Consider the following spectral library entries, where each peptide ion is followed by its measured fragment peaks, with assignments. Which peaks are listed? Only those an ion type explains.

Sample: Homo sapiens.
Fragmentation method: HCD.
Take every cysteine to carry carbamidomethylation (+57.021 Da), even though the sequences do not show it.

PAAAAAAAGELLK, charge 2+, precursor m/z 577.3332
(86.097;82) [imm(L/I)]
(115.087;13) [internal AA-CO]
(141.102;54) [a(2)]
(143.081;20) [internal AA]
(169.097;99) [b(2)]
(214.118;28) [internal AAA]
(240.134;100) [b(3)]
(283.176;17) [a(4)]
(285.155;20) [internal AAAA]
(311.171;58) [b(4)]
(354.213;13) [a(5)]
(382.208;27) [b(5)]
(425.250;7) [a(6)]
(453.243;13) [b(6)]
(559.347;12) [y(5)]
(630.383;26) [y(6)]
(701.420;44) [y(7)]
(772.457;52) [y(8)]
(843.495;42) [y(9)]
(914.531;23) [y(10)]
(985.567;25) [y(11)]
(1056.607;10) [y(12)]
Match confidence: 99%

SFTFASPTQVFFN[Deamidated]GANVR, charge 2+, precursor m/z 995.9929
(120.081;92) [imm(F)]
(159.077;11) [internal AS]
(175.120;48) [y(1)]
(199.109;16) [internal PT]
(207.113;60) [a(2)]
(221.129;32) [internal FT-CO]
(235.108;48) [b(2)]
(249.124;34) [internal FT]
(318.146;87) [b(3)-H2O]
(320.161;16) [internal TFA]
(327.168;12) [internal PTQ]
(336.155;36) [b(3)]
(388.230;14) [y(3)]
(465.215;19) [b(4)-H2O]
(516.291;85) [y(5)]
(554.263;12) [b(5)]
(631.310;12) [y(6)]
(778.382;34) [y(7)]
(925.461;82) [y(8)]
(1024.523;33) [y(9)]
(1350.685;100) [y(12)]
(1437.698;50) [y(13)]
Match confidence: 99%

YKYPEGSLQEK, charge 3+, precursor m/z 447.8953
(129.103;71) [y(1)-H2O]
(130.086;9) [y(1)-NH3]
(136.076;100) [imm(Y)]
(147.113;14) [y(1)]
(258.145;19) [y(2)-H2O]
(275.139;10) [b(2)-NH3]
(276.156;17) [y(2)]
(292.166;29) [b(2)]
(386.205;25) [y(3)-H2O]
(387.187;32) [y(3)-NH3]
(404.216;21) [y(3)]
(435.223;12) [y(8)-H2O 2+]
(437.218;9) [b(3)-H2O]
(438.203;9) [b(3)-NH3]
(444.228;16) [y(8) 2+]
(455.229;36) [b(3)]
(517.301;33) [y(4)]
(535.257;8) [b(4)-NH3]
(552.282;10) [b(4)]
(589.807;10) [y(10) 2+]
(604.332;19) [y(5)]
(643.341;10) [y(6)-H2O]
(661.352;79) [y(6)]
(772.386;16) [y(7)-H2O]
(790.392;11) [y(7)]
(887.447;18) [y(8)]
Match confidence: 99%